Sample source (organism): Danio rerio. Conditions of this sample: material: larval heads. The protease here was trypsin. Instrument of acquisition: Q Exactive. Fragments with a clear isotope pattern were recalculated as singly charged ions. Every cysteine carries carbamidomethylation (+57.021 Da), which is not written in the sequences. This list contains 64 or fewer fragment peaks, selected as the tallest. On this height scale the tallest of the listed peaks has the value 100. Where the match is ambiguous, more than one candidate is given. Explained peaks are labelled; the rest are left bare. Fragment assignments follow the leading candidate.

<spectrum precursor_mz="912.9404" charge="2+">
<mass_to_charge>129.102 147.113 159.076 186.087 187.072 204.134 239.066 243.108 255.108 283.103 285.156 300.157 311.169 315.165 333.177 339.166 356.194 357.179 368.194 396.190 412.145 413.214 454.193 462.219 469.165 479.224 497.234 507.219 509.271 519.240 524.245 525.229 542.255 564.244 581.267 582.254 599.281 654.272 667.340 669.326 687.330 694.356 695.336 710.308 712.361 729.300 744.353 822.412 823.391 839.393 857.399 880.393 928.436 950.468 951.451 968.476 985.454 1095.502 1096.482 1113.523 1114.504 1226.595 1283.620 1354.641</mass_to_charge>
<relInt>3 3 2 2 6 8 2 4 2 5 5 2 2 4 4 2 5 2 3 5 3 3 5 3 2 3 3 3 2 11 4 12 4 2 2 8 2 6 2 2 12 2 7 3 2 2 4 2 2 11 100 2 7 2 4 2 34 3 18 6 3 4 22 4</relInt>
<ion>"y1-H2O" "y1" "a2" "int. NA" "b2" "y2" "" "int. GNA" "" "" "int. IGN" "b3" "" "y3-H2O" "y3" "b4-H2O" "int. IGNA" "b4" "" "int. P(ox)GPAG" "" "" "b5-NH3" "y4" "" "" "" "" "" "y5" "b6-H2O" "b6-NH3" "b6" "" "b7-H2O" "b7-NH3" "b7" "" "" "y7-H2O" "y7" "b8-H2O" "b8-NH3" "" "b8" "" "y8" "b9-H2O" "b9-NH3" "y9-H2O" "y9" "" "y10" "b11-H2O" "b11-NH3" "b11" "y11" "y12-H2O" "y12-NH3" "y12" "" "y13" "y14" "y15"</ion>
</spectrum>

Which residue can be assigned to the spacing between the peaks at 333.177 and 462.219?
With a residue mass of 129.043, glutamate (E) matches the gap of 129.042.

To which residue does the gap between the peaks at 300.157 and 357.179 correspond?
They sit 57.022 apart, and that matches glycine (G) (residue mass 57.021).

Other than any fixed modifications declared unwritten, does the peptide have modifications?
Yes, it has oxidation on P12.

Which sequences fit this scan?
GEIGNAGLQGAP(ox)GPAGEEGK
Assignment confidence: 90%

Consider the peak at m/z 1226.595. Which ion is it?
m/z 1226.595, ion y13, the last 13 residues (LQGAPGPAGEEGK), charge 1+.

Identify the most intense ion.
m/z 857.399 is labelled y9, which refers to the last 9 residues (PGPAGEEGK), charge 1+.

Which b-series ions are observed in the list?
b2, b3, b4, b6, b7, b8 and b11.

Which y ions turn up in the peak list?
y1, y2, y3, y4, y5, y7, y8, y9, y10, y11, y12, y13, y14 and y15.